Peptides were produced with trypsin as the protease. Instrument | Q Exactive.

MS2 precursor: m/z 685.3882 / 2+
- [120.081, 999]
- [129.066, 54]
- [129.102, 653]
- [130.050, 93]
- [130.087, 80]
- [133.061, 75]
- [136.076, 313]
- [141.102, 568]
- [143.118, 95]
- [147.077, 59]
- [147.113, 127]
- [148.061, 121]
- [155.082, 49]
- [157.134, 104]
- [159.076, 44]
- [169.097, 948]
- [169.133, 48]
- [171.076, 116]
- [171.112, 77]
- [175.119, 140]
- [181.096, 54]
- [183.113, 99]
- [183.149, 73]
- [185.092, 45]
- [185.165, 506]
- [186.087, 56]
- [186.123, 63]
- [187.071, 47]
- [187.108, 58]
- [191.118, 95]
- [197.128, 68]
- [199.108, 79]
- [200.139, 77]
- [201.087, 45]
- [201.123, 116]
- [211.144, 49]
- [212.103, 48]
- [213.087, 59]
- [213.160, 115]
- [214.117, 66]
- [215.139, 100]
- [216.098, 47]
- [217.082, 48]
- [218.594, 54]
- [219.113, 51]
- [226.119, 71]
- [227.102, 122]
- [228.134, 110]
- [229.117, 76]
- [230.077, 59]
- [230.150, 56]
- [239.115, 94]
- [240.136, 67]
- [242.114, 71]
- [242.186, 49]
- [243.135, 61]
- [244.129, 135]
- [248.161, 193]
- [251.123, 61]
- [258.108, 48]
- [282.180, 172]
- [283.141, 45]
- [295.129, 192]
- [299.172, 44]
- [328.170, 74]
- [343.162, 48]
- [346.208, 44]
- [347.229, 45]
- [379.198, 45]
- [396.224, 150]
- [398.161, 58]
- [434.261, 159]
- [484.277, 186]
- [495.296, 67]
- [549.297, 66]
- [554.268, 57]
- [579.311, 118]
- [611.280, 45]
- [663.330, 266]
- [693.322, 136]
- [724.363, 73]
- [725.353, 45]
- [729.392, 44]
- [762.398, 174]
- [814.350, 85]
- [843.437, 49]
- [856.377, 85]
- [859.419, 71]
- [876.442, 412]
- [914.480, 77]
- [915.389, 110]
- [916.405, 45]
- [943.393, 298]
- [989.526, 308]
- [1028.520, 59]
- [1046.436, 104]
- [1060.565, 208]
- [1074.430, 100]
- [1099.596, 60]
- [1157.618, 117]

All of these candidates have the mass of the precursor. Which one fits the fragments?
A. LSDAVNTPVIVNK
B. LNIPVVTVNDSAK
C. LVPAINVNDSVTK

(C)
Count the b and y ions that match: 2 for A, 2 for B and 12 for C.

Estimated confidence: 0.99
Labelled peaks: [(129.10, "y(1)-H2O"), (185.17, "a(2)"), (876.44, "y(8)"), (989.53, "y(9)"), (663.33, "y(6)"), (1060.57, "y(10)"), (248.16, "y(2)"), (762.40, "y(7)"), (282.18, "internal PAI"), (434.26, "y(4)"), (396.22, "internal PAIN"), (147.11, "y(1)"), (579.31, "y(11)²⁺"), (1157.62, "y(11)"), (213.16, "b(2)"), (130.09, "y(1)-NH3"), (859.42, "y(8)-NH3"), (495.30, "internal PAINV"), (230.15, "y(2)-H2O"), (347.23, "y(3)"), (299.17, "internal AIN")]